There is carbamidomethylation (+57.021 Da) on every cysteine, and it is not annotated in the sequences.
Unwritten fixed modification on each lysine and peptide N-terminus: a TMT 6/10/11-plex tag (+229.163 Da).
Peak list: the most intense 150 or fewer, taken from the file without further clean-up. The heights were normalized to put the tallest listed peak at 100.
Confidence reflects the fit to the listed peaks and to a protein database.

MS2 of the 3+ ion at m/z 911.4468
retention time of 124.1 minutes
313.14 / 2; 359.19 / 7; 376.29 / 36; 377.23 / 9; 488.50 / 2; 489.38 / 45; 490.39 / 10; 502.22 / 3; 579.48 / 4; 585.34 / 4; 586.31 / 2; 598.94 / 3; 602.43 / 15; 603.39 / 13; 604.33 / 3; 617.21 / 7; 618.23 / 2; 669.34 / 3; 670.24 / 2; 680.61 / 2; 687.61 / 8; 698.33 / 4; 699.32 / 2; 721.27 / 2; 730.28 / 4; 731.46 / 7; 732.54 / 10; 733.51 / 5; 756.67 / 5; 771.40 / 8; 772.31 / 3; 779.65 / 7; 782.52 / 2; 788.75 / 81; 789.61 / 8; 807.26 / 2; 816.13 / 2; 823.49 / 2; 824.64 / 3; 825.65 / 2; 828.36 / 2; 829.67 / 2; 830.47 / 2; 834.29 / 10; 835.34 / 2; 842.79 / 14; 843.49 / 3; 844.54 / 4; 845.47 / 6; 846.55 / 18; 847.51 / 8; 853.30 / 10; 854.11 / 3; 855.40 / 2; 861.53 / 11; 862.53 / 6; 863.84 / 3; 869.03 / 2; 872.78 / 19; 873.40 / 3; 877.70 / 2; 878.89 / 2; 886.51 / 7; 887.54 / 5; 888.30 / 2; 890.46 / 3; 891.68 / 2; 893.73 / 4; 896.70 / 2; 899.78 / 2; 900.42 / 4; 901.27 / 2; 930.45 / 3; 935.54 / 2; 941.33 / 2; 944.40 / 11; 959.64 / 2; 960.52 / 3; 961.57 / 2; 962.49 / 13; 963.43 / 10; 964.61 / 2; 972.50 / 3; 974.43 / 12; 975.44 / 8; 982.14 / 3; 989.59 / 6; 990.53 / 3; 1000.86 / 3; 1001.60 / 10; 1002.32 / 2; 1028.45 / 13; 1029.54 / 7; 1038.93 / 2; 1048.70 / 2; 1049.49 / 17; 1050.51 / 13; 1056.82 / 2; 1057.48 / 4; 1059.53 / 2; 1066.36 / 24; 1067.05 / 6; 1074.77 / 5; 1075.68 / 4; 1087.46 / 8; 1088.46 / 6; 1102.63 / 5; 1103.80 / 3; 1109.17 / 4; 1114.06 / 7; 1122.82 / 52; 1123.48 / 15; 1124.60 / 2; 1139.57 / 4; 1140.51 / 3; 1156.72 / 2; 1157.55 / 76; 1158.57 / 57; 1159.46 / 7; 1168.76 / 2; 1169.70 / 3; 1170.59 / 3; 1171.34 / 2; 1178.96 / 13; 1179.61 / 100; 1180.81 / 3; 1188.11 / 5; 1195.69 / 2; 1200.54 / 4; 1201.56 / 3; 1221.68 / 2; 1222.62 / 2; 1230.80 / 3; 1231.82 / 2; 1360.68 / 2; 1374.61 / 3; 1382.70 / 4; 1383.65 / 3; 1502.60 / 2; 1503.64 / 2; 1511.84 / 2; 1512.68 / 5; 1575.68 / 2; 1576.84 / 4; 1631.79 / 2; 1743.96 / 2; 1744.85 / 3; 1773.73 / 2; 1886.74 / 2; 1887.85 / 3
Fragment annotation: 788.75 = y11++, 1157.55 = b8, 1158.57 = b8 isotope, 1122.82 = b17++, 489.38 = y2, 376.29 = y1, 1066.36 = b16++ or y16-NH3++, 846.55 = y5, 602.43 = y3, 1028.45 = b7, 944.40 = b14++, 1001.60 = b15++, 490.39 = y2 isotope, 853.30 = y12++, 377.23 = y1 isotope, 847.51 = y5 isotope, 771.40 = b5, 359.19 = b1, 1029.54 = b7 isotope, 731.46 = y4, 585.34 = b3, 900.42 = b6, 1382.70 = b10, 772.31 = b5 isotope, 1383.65 = b10 isotope, 1887.85 = b14 isotope, 1221.68 = y8, 1222.62 = y8 isotope, 1886.74 = b14, 901.27 = b6 isotope, 586.31 = b3 isotope, 959.64 = y6, 1773.73 = b13
Proposed peptide: EPEGEEQEPQEM(ox)DIDEILK
ID confidence: 99%
Competing matches: n/a
PTMs: oxidation on M12 | Elemental formula: C110[13C]8H188N24[15N]2O45S | Mass error: +1.2 ppm | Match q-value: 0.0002 | Protein: Chromodomain-helicase-DNA-binding protein 1 (CHD1, O14646) | Order not shown by the fragments: P2-E3, G4-E5, P9-Q10, M12-D13

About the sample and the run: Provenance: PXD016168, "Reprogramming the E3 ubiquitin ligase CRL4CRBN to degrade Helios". Sample from Homo sapiens. Protease: trypsin. The instrument was Orbitrap Fusion Lumos, and the fragmentation method was CID. Fragment masses are of low resolution, good to about 0.5 m/z.